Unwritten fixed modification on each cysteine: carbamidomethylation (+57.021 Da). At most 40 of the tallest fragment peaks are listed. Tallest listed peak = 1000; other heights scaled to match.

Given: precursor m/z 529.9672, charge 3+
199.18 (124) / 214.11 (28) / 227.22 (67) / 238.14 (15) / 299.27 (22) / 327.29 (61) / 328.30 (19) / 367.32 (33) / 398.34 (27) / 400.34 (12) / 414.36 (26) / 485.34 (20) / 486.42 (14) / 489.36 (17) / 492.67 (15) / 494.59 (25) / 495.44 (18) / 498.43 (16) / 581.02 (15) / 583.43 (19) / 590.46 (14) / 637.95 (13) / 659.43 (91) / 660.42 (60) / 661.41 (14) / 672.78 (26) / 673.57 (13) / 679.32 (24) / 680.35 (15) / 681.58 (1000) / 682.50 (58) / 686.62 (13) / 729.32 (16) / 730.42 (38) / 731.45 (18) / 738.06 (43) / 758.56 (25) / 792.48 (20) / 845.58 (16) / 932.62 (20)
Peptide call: LISNNNSQK(+6)PYGLK(+6) [almost certain, 99%]
Formula: C57[13C]12H114N20O22; Precursor error: -1.3 ppm; Intensity explained: 59%; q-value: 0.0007; From protein: Mitochondrial metal transporter 1 (MMT1, Q03218); Residues: 406-419; Taxon: Saccharomyces cerevisiae; Measured neutral mass: 1586.880 Da; Order not shown by the fragments: S3-K14
Assigned peaks: a2 = 199.18, b2 = 227.22, y7-H2O++ = 414.36, y12++ = 681.58, y13++ = 738.06

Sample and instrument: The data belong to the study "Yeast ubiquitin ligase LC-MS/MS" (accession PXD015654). Source organism: Saccharomyces cerevisiae. The study screens for substrates of the yeast ubiquitin ligase Hrt3 (F-box subunit of the SCF complex) by combining SILAC quantitative proteomics with Hrt3 overexpression and knockout. Light- and heavy-labelled cultures are mixed, and ubiquitin conjugates or total lysates are separated by SDS-PAGE into gel slices for LC-MS/MS. Experimental condition: material: cells; medium: synthetic complete medium (SILAC light/heavy); time: early logarithmic phase. For digestion, trypsin was used. The spectra come from LTQ Orbitrap Velos, and fragmentation was by CID. Fragment m/z values are accurate only to about 0.5.